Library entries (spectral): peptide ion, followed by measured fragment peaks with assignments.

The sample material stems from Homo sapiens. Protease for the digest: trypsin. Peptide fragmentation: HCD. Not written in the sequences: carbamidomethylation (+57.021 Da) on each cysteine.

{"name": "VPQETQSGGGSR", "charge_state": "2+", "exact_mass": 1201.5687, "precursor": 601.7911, "m_z": [146.798, 169.134, 175.119, 197.129, 226.120, 247.361, 262.140, 355.163, 433.217, 456.495, 464.495, 517.608, 520.246, 534.748, 543.253, 543.745, 544.693, 548.269, 552.258, 648.306, 749.350, 878.398, 989.450, 1006.450], "intensity": [2, 3, 3, 5, 14, 3, 3, 9, 4, 3, 3, 3, 7, 4, 7, 16, 6, 3, 100, 5, 23, 32, 5, 27], "annotation": ["", "a2", "y1", "b2", "internal PQ", "", "", "internal PQE", "y5", "", "", "", "y6", "", "y11-H2O 2+", "y11-NH3 2+", "", "", "y11 2+", "y7", "y8", "y9", "", "y10"]}
Reliability: confident